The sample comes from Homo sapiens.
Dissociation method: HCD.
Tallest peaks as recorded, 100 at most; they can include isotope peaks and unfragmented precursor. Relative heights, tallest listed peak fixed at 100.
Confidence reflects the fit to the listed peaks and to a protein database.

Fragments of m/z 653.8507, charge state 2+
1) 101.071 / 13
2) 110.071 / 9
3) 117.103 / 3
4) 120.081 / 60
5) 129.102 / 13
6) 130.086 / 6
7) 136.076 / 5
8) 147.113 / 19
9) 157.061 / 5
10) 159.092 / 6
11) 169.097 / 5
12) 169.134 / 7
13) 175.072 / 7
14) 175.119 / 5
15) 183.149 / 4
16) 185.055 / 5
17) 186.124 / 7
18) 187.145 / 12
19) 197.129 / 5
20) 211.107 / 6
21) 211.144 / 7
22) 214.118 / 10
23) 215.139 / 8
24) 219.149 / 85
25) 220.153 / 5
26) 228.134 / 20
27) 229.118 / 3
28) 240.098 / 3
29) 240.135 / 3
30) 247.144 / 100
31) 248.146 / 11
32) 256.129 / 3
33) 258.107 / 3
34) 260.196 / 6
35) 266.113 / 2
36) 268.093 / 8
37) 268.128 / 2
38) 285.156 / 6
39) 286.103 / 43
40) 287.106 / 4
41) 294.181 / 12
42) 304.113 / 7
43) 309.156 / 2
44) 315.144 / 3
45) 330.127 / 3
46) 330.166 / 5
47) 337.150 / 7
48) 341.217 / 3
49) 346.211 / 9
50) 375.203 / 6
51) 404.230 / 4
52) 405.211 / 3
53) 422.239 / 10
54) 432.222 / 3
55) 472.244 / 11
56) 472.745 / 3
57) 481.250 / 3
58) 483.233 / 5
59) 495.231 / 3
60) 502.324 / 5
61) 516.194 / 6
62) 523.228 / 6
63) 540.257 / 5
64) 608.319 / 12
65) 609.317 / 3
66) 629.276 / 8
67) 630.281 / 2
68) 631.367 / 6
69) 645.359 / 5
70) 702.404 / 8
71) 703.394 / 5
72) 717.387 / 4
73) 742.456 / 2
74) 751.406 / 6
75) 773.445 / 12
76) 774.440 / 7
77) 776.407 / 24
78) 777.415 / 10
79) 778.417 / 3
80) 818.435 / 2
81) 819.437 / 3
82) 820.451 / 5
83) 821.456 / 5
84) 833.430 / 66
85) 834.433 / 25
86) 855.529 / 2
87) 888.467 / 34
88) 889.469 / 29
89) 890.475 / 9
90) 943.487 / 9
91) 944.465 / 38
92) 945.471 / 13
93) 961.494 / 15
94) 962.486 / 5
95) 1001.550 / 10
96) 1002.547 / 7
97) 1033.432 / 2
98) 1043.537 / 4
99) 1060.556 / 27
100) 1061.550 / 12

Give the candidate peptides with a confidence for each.
VFVQGPAWQFK
Probability: 99%

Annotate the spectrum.
b2+ = 247.144 | a2+ = 219.149 | y7+ = 833.430 | immonium F = 120.081 | y8-NH3+ = 944.465 | y9+ = 1060.556 | y7+ isotope = 834.433 | y6+ = 776.407 | int. VQ = 228.134 | y1+ = 147.113 | y8+ = 961.494 | y1-H2O+ = 129.102 | y8-NH3+ isotope = 945.471 | immonium Q = 101.071 | y9+ isotope = 1061.550 | y2+ = 294.181 | y4+ = 608.319 | b2+ isotope = 248.146 | y3+ = 422.239 | y6+ isotope = 777.415 | b3+ = 346.211 | int. FVQ = 375.203 | int. VQG = 285.156 | y1-NH3+ = 130.086 | immonium W = 159.092 | int. PAWQ = 483.233 | a2+ isotope = 220.153 | int. PA = 169.097 | y9-NH3+ = 1043.537 | y3-H2O+ = 404.230 | int. FVQG = 432.222 | y8++ = 481.250 | int. WQ = 315.144 | y4+ isotope = 609.317 | y6+ 2nd isotope = 778.417 | y3-NH3+ = 405.211

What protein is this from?
Parafibromin (CDC73, Q6P1J9), residues 445 to 455.

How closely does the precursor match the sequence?
Calculated m/z: 653.8508; error: -0.1 ppm.

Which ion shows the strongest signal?
That's b2+ at m/z 247.144, in other words the first 2 residues (VF), charge 1+.

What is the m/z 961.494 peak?
The peak at m/z 961.494 belongs to y8+, i.e. the last 8 residues (QGPAWQFK), charge 1+.